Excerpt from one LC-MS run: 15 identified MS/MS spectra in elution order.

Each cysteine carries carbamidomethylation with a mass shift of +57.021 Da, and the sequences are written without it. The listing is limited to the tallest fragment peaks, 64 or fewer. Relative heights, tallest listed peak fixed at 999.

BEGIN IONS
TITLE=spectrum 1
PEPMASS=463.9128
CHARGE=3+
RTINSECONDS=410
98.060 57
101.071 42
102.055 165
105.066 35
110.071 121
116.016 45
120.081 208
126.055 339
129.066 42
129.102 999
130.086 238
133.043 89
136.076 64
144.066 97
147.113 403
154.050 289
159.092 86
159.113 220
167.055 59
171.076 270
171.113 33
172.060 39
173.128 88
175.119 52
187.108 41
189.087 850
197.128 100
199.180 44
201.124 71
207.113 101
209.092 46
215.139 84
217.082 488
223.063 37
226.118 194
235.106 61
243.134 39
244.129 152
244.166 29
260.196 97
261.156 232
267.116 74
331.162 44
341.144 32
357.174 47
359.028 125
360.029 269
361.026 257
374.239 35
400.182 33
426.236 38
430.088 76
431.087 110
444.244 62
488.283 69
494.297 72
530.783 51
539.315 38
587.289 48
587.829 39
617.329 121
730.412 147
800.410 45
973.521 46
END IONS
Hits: {"SELSDKLENINK": "99%"}
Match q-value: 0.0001
Taxon: Helicobacter pylori
Fragment assignments:
129.102	y1-H2O
189.087	a2
217.082	b2
147.113	y1
130.086	y1-NH3
261.156	y2
102.055	immonium E
244.129	y2-NH3
730.412	y6
617.329	y5
488.283	y4
444.244	internal LSDK
530.783	y9 2+
357.174	internal LEN
973.521	y8
331.162	internal SDK
374.239	y3

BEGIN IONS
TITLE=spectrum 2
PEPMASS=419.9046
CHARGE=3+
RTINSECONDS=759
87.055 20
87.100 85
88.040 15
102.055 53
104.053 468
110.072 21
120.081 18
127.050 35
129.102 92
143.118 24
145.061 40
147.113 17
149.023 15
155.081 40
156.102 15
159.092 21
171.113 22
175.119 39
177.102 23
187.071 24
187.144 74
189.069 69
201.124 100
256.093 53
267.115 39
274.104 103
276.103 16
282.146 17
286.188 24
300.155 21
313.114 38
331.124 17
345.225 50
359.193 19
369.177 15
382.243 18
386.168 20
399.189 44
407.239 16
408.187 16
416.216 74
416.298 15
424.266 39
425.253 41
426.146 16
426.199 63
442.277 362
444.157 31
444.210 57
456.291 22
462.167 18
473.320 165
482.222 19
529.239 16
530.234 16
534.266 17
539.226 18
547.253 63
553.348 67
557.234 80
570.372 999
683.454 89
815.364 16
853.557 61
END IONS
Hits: {"MGSEGLIPGLRK": "99%"}
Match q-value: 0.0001
Taxon: Helicobacter pylori
Fragment assignments:
570.372	y5
104.053	immonium M
473.320	y4
274.104	internal GSE
129.102	y1-H2O
683.454	y6
557.234	b6-H2O
189.069	b2
553.348	y5-NH3
853.557	y8
102.055	immonium E
256.093	internal GSE-H2O
145.061	internal GS
155.081	internal PG
424.266	internal PGLR
127.050	internal GS-H2O
444.157	b5-H2O
187.071	internal EG
143.118	internal GL-CO
286.188	y2-NH3
171.113	internal GL
456.291	y4-NH3
300.155	internal EGL
462.167	b5
147.113	y1
331.124	internal GSEG
282.146	internal EGL-H2O
276.103	b3
416.298	y3

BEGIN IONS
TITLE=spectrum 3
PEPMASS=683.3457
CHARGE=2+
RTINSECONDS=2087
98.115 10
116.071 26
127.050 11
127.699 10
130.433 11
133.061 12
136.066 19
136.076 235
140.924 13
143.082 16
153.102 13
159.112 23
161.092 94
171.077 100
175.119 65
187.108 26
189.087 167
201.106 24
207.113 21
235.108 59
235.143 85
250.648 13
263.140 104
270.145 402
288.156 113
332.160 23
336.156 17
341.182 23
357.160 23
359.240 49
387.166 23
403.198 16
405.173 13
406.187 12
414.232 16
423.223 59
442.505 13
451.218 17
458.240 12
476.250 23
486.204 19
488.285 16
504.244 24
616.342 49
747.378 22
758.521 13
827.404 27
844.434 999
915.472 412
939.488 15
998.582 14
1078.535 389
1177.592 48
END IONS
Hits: {"TSVYAPMQEIAR": "99%"}
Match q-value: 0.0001
Taxon: Helicobacter pylori
Fragment assignments:
844.434	y7
915.472	y8
270.145	b3-H2O
1078.535	y9
136.076	immonium Y
189.087	b2
288.156	b3
263.140	internal VY
171.077	b2-H2O
161.092	a2
235.143	internal VY-CO
175.119	y1
423.223	a4
235.108	internal YA
359.240	y3
616.342	y5
827.404	y7-NH3
187.108	internal SV
504.244	b5-H2O
332.160	internal YAP
357.160	internal PMQ
159.112	internal SV-CO
747.378	y6
207.113	internal YA-CO
486.204	internal PMQE
451.218	b4
488.285	y4
458.240	y8 2+

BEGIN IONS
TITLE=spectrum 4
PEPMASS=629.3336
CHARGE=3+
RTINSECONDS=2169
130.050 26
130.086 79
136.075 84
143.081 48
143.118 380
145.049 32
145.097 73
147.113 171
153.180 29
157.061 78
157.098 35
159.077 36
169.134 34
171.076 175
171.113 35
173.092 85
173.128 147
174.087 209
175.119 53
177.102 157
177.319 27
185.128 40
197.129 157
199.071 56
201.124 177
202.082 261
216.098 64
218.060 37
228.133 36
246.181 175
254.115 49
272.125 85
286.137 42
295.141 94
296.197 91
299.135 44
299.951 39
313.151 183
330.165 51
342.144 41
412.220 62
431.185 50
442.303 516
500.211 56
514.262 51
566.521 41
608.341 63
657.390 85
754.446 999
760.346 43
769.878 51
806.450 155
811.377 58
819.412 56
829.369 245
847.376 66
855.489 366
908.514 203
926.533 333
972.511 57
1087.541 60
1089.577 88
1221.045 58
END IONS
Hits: {"NSTGASLESIATPSQPVVK": "99%"}
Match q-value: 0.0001
Taxon: Helicobacter pylori
Fragment assignments:
754.446	y7
442.303	y4
855.489	y8
926.533	y9
202.082	b2
829.369	b9-H2O
174.087	a2
908.514	y9-H2O
313.151	internal PSQ
201.124	internal SL
246.181	y2
147.113	y1
197.129	internal PV
173.128	y3 2+
295.141	internal PSQ-H2O
296.197	internal PVV
657.390	y6
173.092	internal AT
130.086	y1-NH3
145.097	internal AT-CO
847.376	b9
216.098	internal SQ
608.341	internal PSQPVV
412.220	internal SQPV
500.211	b6-H2O
330.165	internal SLE
431.185	b5
760.346	b8
286.137	internal TPS
342.144	b4-H2O
185.128	internal IA
159.077	internal TG
169.134	internal PV-CO

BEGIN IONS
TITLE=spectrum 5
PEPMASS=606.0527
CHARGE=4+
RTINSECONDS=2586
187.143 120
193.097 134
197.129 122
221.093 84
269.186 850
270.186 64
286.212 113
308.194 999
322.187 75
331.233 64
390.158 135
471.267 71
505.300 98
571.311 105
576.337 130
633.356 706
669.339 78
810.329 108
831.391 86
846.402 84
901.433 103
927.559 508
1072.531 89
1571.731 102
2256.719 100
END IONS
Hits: {"RSLNLSDDHCVLSAGYGASSAIK": "90%"}
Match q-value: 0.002
Fragment assignments:
633.356	y7
576.337	y6
901.433	b8
505.300	y5
471.267	b4
331.233	y3

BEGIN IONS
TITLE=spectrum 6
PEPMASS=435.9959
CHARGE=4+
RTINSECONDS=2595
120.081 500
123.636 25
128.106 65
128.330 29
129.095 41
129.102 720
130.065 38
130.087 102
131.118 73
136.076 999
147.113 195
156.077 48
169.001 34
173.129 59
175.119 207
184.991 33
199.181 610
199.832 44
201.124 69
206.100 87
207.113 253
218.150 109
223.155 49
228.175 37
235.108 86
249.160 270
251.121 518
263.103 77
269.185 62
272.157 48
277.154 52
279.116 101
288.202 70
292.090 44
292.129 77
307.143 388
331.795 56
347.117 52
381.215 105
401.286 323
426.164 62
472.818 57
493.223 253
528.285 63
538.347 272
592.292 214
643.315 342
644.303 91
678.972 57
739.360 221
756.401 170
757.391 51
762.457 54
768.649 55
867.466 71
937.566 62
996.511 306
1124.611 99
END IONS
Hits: {"ILYAGVKEDDVHLLR": "99%"}
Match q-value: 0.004
Taxon: Helicobacter pylori
Fragment assignments:
136.076	immonium Y
199.181	a2
401.286	y3
996.511	y8
538.347	y4
175.119	y1
1124.611	y9
292.129	internal YAG
867.466	y7
288.202	y2

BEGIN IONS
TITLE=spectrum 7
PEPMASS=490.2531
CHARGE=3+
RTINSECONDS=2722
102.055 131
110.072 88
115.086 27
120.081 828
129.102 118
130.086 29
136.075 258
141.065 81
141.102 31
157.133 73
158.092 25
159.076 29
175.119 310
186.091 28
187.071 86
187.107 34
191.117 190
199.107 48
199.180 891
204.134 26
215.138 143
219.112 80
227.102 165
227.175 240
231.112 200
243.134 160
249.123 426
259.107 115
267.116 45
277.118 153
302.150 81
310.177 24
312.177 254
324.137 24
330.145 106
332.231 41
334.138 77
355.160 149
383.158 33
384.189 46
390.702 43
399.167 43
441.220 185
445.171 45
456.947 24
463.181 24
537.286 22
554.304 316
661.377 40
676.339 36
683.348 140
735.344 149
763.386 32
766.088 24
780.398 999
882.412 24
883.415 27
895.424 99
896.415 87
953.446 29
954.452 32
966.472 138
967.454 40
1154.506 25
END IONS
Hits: {"IIEFADPEIEHR": "99%"}
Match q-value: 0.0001
Taxon: Helicobacter pylori
Fragment assignments:
780.398	y6
199.180	a2
120.081	immonium F
249.123	internal EF-CO
554.304	y4
175.119	y1
312.177	y2
227.175	b2
191.117	internal FA-CO
441.220	y3
227.102	internal PE
243.134	internal IE
277.118	internal EF
215.138	internal IE-CO
683.348	y5
102.055	immonium E
259.107	internal EF-H2O
895.424	y7
110.072	immonium H
187.071	internal AD
219.112	internal FA
334.138	internal FAD
199.107	internal PE-CO
390.702	y6 2+
159.076	internal AD-CO
158.092	y1-NH3
463.181	internal EFAD

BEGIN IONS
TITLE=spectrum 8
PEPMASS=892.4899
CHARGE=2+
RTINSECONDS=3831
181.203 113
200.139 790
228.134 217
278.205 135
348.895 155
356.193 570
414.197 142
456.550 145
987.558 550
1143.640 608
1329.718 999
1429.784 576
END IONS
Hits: {"NIQVGEGVSANNTVLLR": "90%"}
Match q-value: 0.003
Fragment assignments:
1329.718	y13
200.139	a2
1143.640	y11
356.193	b3
987.558	y9
228.134	b2
414.197	internal QVGE

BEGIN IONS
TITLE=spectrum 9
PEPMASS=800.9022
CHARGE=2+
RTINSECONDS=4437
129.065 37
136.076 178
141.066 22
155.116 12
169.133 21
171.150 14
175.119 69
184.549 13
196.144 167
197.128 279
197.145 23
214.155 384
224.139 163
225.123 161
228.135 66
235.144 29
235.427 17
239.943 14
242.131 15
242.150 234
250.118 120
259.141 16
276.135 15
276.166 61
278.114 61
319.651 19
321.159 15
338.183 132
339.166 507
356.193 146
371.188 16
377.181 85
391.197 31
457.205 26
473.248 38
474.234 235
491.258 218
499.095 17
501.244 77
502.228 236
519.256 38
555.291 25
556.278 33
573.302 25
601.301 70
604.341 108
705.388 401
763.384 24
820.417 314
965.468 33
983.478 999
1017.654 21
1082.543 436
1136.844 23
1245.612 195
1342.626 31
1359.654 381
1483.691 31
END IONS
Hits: {"QLNYVYDTISQTR": "99%"}
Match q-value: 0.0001
Taxon: Helicobacter pylori
Fragment assignments:
983.478	y8
339.166	b3-NH3
1082.543	y9
705.388	y6
214.155	a2
1359.654	y11
820.417	y7
502.228	b4-NH3
474.234	y4-NH3
242.150	b2
491.258	y4
1245.612	y10
136.076	immonium Y
224.139	b2-H2O
225.123	b2-NH3
356.193	b3
338.183	b3-H2O
250.118	internal NY-CO
604.341	y5
377.181	internal NYV
501.244	b4-H2O
601.301	b5-NH3
175.119	y1
228.135	internal LN
278.114	internal NY
276.166	y2
519.256	b4
473.248	y4-H2O
965.468	y8-H2O
1342.626	y11-NH3
391.197	internal LNY
763.384	b6-H2O
259.141	y2-NH3

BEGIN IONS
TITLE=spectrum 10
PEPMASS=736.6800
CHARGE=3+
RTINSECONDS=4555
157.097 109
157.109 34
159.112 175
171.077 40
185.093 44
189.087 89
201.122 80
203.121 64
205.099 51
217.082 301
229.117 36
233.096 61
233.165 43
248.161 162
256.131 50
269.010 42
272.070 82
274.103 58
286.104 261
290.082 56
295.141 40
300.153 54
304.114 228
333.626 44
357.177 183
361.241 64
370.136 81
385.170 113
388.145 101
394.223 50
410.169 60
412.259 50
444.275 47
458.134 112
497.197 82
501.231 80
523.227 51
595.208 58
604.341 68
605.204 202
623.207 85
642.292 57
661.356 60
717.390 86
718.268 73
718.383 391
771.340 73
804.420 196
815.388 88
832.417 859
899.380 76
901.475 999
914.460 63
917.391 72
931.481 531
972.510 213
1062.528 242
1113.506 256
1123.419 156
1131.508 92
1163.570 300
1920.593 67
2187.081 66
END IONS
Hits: {"ECEGFLGGSADLAPSNNTQLK": "90%"}
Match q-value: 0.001
Fragment assignments:
901.475	y8
972.510	y9
605.204	b5-H2O
804.420	y7
458.134	b4-H2O
717.390	y6
623.207	b5
272.070	b2-H2O
274.103	internal SAD
290.082	b2
300.153	internal ADL
256.131	internal APS

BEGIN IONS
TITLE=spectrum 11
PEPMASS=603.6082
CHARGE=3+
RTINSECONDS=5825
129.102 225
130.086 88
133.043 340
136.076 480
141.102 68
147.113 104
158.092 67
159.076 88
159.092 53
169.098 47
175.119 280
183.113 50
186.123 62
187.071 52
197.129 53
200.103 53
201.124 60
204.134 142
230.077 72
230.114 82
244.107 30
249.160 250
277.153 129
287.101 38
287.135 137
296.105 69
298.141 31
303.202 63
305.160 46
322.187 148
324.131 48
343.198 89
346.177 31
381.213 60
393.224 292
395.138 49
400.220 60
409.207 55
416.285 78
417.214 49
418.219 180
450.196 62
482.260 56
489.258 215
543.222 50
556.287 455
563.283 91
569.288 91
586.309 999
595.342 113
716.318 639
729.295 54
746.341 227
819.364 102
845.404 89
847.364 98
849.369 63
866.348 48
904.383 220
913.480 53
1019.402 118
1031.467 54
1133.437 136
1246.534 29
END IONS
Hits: {"IYSAQINDGMCYAFR": "99%"}
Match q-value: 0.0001
Fragment assignments:
716.318	y5
136.076	immonium Y
556.287	y4
133.043	immonium C(cam)
393.224	y3
175.119	y1
249.160	a2
904.383	y7
322.187	y2
287.135	internal SAQ
277.153	b2
1019.402	y8
847.364	y6
563.283	b5
159.076	internal SA
230.077	internal ND
158.092	y1-NH3
450.196	internal YSAQ
400.220	internal SAQI
200.103	internal AQ
395.138	internal CYA
417.214	b4-H2O
305.160	y2-NH3
287.101	internal NDG
346.177	b3-H2O
1246.534	y10

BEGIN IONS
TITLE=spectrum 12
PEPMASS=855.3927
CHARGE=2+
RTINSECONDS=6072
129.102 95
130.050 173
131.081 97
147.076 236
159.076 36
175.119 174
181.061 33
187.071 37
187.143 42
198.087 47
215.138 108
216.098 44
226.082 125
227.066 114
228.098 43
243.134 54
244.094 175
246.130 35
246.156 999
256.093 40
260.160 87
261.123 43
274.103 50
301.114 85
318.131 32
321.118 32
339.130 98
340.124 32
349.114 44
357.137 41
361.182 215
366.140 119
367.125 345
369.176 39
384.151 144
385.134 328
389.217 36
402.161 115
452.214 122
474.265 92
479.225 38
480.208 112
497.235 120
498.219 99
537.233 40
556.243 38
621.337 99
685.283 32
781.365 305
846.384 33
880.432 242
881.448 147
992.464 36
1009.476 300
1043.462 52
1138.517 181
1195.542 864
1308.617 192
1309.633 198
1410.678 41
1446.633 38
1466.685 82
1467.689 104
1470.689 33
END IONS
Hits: {"QDGTLGEEVCFIDAR": "99%"}
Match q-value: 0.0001
Taxon: Helicobacter pylori
Fragment assignments:
246.156	y2
1195.542	y10
385.134	b4-NH3
781.365	y6
1009.476	y8
880.432	y7
361.182	y3
1308.617	y11
1138.517	y9
244.094	b2
175.119	y1
384.151	b4-H2O
226.082	b2-H2O
497.235	b5-H2O
402.161	b4
227.066	b2-NH3
215.138	internal TL
1467.689	y13 isotope
621.337	y5
498.219	b5-NH3
131.081	internal GT-CO
474.265	y4
301.114	b3
1466.685	y13
274.103	internal DGT
216.098	a2
187.143	internal TL-CO
256.093	internal DGT-H2O
187.071	internal GE
159.076	internal GT
846.384	prec-H2O 2+

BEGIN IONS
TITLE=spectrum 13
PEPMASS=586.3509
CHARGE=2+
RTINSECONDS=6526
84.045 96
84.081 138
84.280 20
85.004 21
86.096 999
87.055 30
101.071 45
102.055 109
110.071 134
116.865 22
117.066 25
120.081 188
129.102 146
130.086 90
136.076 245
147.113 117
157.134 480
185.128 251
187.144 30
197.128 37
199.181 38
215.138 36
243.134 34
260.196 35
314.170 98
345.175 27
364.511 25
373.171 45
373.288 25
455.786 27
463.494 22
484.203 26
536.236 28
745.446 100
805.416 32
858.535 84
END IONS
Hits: {"AIEIGSDLIIK": "99%"}
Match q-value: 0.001
Taxon: Helicobacter pylori
Fragment assignments:
86.096	immonium L/I
157.134	a2
185.128	b2
129.102	y1-H2O
84.081	immonium K-NH3
147.113	y1
102.055	immonium E
745.446	y7
314.170	b3
84.045	immonium E-H2O
130.086	y1-NH3
858.535	y8
373.171	internal IGSD
215.138	internal IE-CO
260.196	y2
243.134	internal IE

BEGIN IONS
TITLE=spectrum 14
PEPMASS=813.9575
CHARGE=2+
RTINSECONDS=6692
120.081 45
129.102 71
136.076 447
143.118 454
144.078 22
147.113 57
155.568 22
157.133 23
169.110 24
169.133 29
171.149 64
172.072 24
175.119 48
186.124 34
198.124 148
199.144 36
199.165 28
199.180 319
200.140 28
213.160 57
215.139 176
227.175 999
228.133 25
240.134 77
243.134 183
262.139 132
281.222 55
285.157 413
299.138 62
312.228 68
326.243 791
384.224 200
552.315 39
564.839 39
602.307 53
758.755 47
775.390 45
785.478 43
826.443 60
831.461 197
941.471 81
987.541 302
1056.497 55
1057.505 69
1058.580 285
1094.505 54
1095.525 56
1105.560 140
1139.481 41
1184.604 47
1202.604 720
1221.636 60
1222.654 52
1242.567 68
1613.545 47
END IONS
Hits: {"IIVVPPGTQVFVDDK": "90%"}
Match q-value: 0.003
Fragment assignments:
227.175	b2
326.243	b3
1202.604	y11
199.180	a2
1105.560	y10
262.139	y2
129.102	y1-H2O
312.228	internal IVV
171.149	internal VV-CO
213.160	internal IV
147.113	y1
120.081	immonium F
199.144	internal VV
200.140	internal QV-CO
228.133	internal QV

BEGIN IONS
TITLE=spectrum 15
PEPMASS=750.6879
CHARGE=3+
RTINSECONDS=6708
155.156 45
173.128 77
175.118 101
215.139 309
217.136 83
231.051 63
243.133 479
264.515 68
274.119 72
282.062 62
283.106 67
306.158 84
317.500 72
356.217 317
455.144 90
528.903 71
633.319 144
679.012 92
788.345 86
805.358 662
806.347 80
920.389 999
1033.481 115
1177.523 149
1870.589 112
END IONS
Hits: {"LELVDGQGNFGSIDGDNAAAMR": "90%"}
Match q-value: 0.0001
Taxon: Helicobacter pylori
Fragment assignments:
920.389	y9
805.358	y8
243.133	b2
356.217	b3
215.139	a2
1177.523	y12
175.118	y1
306.158	y2
274.119	internal AAM

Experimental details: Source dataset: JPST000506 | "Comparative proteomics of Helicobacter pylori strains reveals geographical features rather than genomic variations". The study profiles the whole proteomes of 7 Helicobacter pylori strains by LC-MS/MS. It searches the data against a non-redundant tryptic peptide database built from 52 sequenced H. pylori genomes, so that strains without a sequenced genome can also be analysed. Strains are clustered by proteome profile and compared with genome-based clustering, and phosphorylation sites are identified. Experimental condition: organism: Helicobacter pylori. Enzymatic digestion was performed using trypsin.